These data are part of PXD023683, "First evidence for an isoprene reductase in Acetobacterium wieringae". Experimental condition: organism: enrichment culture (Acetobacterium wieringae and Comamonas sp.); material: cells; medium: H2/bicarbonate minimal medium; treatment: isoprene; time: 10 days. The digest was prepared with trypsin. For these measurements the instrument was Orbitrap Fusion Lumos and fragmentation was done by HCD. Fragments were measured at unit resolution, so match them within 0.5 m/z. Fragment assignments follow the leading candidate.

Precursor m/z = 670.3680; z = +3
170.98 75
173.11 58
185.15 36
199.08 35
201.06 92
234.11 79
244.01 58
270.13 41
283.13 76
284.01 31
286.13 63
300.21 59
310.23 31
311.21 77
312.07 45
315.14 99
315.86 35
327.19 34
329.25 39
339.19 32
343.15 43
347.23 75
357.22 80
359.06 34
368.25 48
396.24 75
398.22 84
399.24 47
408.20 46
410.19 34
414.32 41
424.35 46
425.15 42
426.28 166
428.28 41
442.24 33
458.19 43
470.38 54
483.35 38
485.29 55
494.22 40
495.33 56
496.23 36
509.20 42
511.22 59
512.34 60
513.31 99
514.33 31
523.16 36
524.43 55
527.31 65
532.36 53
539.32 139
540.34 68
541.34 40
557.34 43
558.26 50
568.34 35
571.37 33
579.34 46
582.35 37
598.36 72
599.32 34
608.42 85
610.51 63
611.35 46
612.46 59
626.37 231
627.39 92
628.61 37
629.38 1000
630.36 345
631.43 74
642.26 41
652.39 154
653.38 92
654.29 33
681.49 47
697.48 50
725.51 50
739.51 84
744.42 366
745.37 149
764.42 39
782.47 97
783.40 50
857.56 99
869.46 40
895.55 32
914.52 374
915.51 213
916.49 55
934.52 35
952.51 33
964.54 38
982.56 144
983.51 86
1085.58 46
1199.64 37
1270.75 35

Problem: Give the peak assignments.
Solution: 629.38 (y6), 914.52 (y9), 744.42 (y7), 630.36 (y6+i), 626.37 (b7), 915.51 (y9+i), 745.37 (y7+i), 982.56 (b11), 539.32 (b12-18^2), 857.56 (y8), 315.14 (y6^2), 782.47 (a9), 201.06 (b2), 627.39 (b7+i), 983.51 (b11+i), 608.42 (b7-18), 739.51 (b8 or b16^2), 234.11 (y2), 347.23 (y3), 527.31 (b6), 173.11 (a2), 470.38 (b5), 532.36 (y5), 329.25 (y3-18), 964.54 (b11-18), 1199.64 (y12), 1270.75 (y13)

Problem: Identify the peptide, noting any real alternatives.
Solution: ISPTAGVIADGLGIDPGQISK (almost certain)

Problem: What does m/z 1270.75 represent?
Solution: m/z 1270.75, ion y13, the last 13 residues (ADGLGIDPGQISK), charge 1+.

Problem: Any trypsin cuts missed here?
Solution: None.

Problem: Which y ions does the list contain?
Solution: y2, y3, y5, y6, y7, y8, y9, y12 and y13.